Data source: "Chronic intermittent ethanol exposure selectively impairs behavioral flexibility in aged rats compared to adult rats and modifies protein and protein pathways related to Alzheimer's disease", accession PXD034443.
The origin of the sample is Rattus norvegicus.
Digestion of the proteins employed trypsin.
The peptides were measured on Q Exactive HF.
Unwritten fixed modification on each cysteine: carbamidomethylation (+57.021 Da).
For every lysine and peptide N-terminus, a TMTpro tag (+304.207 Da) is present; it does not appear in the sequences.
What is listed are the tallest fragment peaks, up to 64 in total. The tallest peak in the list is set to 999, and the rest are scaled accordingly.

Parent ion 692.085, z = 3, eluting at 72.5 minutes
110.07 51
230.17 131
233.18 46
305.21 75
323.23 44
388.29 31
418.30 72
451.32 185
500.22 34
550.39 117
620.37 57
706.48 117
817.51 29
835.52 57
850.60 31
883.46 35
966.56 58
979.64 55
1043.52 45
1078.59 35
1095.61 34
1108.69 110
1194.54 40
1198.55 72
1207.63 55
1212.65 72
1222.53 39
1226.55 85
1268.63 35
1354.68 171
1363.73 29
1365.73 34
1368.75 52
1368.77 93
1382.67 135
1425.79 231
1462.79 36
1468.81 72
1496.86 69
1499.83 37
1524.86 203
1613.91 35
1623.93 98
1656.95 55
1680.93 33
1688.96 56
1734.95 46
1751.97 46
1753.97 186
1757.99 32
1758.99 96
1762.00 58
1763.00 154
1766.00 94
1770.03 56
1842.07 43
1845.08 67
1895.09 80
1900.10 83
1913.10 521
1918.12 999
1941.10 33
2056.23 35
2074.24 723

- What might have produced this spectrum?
  1) LKEEMEGVVK - confident, 99%

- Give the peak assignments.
  m/z 2074.24: parent
m/z 1425.79: b7
m/z 1524.86: b8
m/z 451.32: y1
m/z 706.48: y4
m/z 550.39: y2
m/z 1108.69: b4
m/z 1623.93: b9
m/z 1368.77: b6
m/z 305.21: intact tag
m/z 418.30: b1
m/z 1496.86: a8
m/z 966.56: y6
m/z 835.52: y5
m/z 620.37: b5++
m/z 979.64: b3
m/z 1656.95: y9
m/z 1207.63: y8-NH3
m/z 1095.61: y7
m/z 850.60: b2
m/z 817.51: y5-H2O

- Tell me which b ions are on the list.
  b1, b2, b3, b4, b5, b6, b7, b8 and b9.

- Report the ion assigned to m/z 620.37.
  The ion at m/z 620.37 is b5++, corresponding to the first 5 residues (LKEEM), charge 2+.